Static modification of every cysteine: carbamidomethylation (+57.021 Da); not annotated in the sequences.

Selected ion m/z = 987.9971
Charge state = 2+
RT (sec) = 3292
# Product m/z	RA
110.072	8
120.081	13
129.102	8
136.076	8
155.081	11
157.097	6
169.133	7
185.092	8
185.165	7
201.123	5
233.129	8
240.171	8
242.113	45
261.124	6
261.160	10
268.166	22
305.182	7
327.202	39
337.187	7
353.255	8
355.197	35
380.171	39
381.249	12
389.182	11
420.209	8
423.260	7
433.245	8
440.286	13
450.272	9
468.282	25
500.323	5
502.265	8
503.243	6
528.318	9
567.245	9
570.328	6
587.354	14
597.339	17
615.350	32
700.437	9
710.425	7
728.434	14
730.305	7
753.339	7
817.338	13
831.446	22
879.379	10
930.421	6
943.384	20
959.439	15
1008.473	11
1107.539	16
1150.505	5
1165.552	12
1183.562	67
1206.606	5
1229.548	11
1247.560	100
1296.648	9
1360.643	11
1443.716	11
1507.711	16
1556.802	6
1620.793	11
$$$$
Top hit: SPGIIFIPGYLSYM[Oxidation]N[Deamidated]GTK 0.99
Mods: oxidation on M14 and deamidation on N15; Chemical formula: C92H139N19O27S; Share of listed intensity explained: 73%; Bonds covered: 13 of 17; Protein match: Palmitoyl-protein thioesterase ABHD10, mitochondrial (ABHD10, Q9NUJ1); Residues: 75-92; Order not shown by the fragments: S1-P2, G9-Y10, G16-K18
Fragment annotation: 305.182 y3, 420.209 y4, 567.245 y5, 730.305 y6, 817.338 y7, 930.421 y8, 1150.505 y10, 1247.560 y11, 1360.643 y12, 1507.711 y13, 1620.793 y14, 185.092 b2, 242.113 b3, 355.197 b4, 468.282 b5, 615.350 b6, 728.434 b7, 129.102 y1-H2O, 503.243 y5-CH4SO, 753.339 y7-CH4SO, 1183.562 y11-CH4SO, 1229.548 y11-H2O, 1296.648 y12-CH4SO, 1443.716 y13-CH4SO, 1556.802 y14-CH4SO, 337.187 b4-H2O, 450.272 b5-H2O, 597.339 b6-H2O, 710.425 b7-H2O, 157.097 a2, 327.202 a4, 440.286 a5, 587.354 a6, 700.437 a7, 155.081 internal PG, 201.123 internal LS, 261.160 internal IF, 268.166 internal PGI, 381.249 internal PGII, 528.318 internal PGIIF, 120.081 imm(F), 136.076 imm(Y)

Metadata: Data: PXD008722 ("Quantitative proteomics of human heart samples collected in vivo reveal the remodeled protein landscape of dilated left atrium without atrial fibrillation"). The sample material stems from Homo sapiens. Experimental condition: material: right atrium biopsy; clinical group: mitral valve regurgitation; fraction: 6. Digestion: trypsin. Run on Q Exactive, fragmented with HCD.